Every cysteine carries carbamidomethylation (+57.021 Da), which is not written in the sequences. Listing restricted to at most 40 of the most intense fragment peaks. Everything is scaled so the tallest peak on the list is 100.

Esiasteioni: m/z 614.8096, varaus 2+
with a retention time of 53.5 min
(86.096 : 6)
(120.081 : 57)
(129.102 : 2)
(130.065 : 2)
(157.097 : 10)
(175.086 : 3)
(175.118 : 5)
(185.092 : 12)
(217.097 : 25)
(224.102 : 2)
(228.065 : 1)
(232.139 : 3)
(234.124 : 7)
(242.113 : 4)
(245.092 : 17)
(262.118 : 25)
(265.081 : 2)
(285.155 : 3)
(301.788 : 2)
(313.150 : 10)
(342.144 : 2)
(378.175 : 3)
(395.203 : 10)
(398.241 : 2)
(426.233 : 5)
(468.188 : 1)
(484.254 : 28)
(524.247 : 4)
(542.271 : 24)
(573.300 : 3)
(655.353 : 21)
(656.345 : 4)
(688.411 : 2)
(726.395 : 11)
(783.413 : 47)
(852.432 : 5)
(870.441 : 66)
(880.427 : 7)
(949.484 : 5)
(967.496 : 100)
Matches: {"FNPSGALFYGR": "almost certain, 99%"}
Mass error: +0.8 ppm
Explained intensity: 89%
Backbone bonds with an ion: 9 of 10
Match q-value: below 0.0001
Residues the ladder does not order: F1-N2
Peak annotations: 86.096: L/I immonium; 120.081: F immonium; 157.097: int(PS-CO); 175.118: y1; 185.092: int(PS); 224.102: int(PSG-H2O); 232.139: y2; 234.124: a2; 242.113: int(PSG); 245.092: b2-NH3; 262.118: b2; 313.150: int(PSGA); 342.144: b3-NH3; 378.175: y3-NH3; 395.203: y3; 426.233: int(PSGAL); 484.254: y9 2+; 542.271: y4; 573.300: int(PSGALF); 655.353: y5; 726.395: y6; 783.413: y7; 852.432: y8-H2O; 870.441: y8; 949.484: y9-H2O; 967.496: y9

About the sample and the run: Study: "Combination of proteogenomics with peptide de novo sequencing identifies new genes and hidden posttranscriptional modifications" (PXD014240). Derived from Sordaria macrospora. Digestion protease: trypsin.